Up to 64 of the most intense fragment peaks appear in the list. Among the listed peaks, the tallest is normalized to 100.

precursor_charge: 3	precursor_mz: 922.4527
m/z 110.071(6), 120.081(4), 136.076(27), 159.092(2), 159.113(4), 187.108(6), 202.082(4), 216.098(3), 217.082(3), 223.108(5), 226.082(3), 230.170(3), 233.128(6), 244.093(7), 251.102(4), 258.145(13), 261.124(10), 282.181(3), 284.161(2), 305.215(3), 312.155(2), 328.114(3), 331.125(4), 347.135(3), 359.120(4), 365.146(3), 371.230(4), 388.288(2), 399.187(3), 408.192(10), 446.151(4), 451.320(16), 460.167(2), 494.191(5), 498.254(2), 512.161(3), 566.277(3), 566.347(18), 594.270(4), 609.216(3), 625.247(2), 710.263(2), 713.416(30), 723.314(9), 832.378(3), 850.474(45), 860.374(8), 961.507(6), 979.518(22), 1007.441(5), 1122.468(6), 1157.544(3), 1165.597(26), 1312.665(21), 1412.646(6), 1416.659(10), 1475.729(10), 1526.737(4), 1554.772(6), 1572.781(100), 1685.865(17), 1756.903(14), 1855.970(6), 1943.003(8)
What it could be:
1. YSNEDTLSVALPYFWEHFDK[TMTpro] (near certain)
PTMs: a TMTpro tag on K20
Formula: C124[13C]7H182N26[15N]2O38
Mass error: +0.6 ppm
Share of listed intensity explained: 89%
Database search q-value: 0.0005
Residues whose order the peaks leave open: Y1-S2
Annotation: 110.071: imm H; 120.081: imm F; 136.076: imm Y; 159.092: imm W; 159.113: int. SV-CO; 187.108: int. SV; 202.082: int. SN; 216.098: int. NE-CO; 217.082: int. DT; 223.108: a2; 226.082: int. NE-H2O; 233.128: int. PY-CO; 244.093: int. NE; 251.102: b2; 258.145: int. SVA; 261.124: int. PY; 282.181: int. ALP; 305.215: tag ion; 331.125: int. SNE; 347.135: b3-H2O; 359.120: int. NED; 365.146: b3; 371.230: int. LSVA; 408.192: int. PYF; 446.151: int. SNED; 451.320: y1; 460.167: int. NEDT; 494.191: b4; 566.347: y2; 594.270: int. PYFW; 609.216: b5; 710.263: b6; 713.416: y3; 723.314: int. PYFWE; 850.474: y4; 860.374: int. PYFWEH; 961.507: y5-H2O; 979.518: y5; 1165.597: y6; 1312.665: y7; 1475.729: y8; 1554.772: y9-H2O; 1572.781: y9; 1685.865: y10; 1756.903: y11; 1855.970: y12; 1943.003: y13

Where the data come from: This one is from Rattus norvegicus. The sample: material: hippocampus; time: young adult (8 weeks old at start); tmt mix: ethanol gavage and water gavage rats; fraction: 1. Digestion of the proteins employed trypsin. The peptides were measured on Q Exactive HF.